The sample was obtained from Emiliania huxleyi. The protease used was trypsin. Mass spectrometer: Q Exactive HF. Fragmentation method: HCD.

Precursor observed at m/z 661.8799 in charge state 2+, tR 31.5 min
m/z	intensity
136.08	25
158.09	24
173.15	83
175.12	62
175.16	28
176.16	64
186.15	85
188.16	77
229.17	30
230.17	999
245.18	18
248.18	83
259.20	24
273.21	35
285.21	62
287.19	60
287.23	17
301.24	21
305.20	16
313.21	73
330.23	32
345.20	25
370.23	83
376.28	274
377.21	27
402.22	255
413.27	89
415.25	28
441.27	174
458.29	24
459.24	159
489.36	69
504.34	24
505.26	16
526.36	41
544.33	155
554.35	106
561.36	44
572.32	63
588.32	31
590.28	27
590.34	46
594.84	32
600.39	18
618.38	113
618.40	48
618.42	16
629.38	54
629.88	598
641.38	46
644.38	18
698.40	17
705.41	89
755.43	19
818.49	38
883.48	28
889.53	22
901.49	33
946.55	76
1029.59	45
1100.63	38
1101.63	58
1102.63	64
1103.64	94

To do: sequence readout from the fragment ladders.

For the precursor at m/z 661.8799 in charge state 2+, the neutral mass is 1321.745 Da.

Series: y; read from: C-terminus; start: water plus a proton (19.018):
y1 376.28: +357.26 = K(+229.16)
y2 504.34: +128.06 = Q
y3 561.36: +57.02 = G
y4 618.38: +57.02 = G
y5 705.41: +87.03 = S
y6 818.49: +113.08 = L/I
y7 889.53: +71.04 = A
y8 946.55: +57.02 = G
Last y ion to whole peptide (MH+): 376.20 = M(+15.99) with the terminal +229.16

The b series is read from the N-terminus and starts from a proton (1.007):
b1 377.21: +376.20 = M(+15.99) with the terminal +229.16
b(n) 505.26: +128.05 = a mass that would fit Q, or A + G

The matched sequence, [+229.1629]-M[+15.9949]GALSGGQK[+229.1629], has a theoretical mass of 1321.743 Da. Note that the steps do not separate L from I.

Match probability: 99%
Explained peaks: 230.17 (tag ion), 370.23 (b2-CH4SO), 376.28 (y1), 377.21 (b1), 441.27 (b3-CH4SO), 504.34 (y2), 505.26 (b3), 544.33 (y3-NH3), 554.35 (b4-CH4SO), 561.36 (y3), 618.38 (y4), 629.88 (p-CH4SO++), 641.38 (b5-CH4SO), 698.40 (b6-CH4SO), 705.41 (y5), 755.43 (b7-CH4SO), 818.49 (y6), 883.48 (b8-CH4SO), 889.53 (y7), 946.55 (y8)